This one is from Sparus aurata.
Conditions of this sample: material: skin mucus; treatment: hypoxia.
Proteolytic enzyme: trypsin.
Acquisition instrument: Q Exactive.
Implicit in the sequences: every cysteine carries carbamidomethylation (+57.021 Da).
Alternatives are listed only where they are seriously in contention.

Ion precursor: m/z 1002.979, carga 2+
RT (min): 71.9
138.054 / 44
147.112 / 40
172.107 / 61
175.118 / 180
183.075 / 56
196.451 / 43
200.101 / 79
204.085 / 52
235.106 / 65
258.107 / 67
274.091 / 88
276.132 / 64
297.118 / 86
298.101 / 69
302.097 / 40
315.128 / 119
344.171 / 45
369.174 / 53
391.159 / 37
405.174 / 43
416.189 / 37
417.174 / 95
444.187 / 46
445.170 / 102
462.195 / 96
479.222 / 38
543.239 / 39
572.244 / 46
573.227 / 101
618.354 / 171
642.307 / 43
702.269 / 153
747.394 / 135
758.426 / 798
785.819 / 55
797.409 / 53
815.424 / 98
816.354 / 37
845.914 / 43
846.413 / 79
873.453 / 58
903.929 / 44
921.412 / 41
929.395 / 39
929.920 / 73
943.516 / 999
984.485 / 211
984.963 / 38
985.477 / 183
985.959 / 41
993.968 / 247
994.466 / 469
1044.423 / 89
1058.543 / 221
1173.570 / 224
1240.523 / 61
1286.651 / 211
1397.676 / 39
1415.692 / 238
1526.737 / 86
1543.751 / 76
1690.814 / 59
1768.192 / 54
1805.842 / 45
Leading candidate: QADFQELDDPVESRVEK (99%)
Mods: none; Calculated monoisotopic mass: 2003.9436 Da; Bond coverage: 11 of 16; Protein: Calpain-2 catalytic subunit (CAPN2, A0A671TFU1); Residues the ladder does not order: Q1-A2, P10-V11, S13-E16
Annotated peaks:
147.112  y1
618.354  y5
747.394  y6
943.516  y8
1058.543  y9
1173.570  y10
1286.651  y11
1415.692  y12
1543.751  y13
1690.814  y14
845.914  y14²⁺
1805.842  y15
200.101  b2
315.128  b3
462.195  b4
929.920  b16²⁺
1397.676  y12-H2O
183.075  b2-NH3
297.118  b3-H2O
298.101  b3-NH3
444.187  b4-H2O
445.170  b4-NH3
572.244  b5-H2O
573.227  b5-NH3
702.269  b6-NH3
929.395  b8-H2O
1044.423  b9-H2O
921.412  b16-NH3²⁺
172.107  a2
993.968  p-H2O²⁺
994.466  p-NH3²⁺
258.107  internal QE
276.132  internal FQ
391.159  internal DFQ
405.174  internal FQE
846.413  y14²⁺ 13C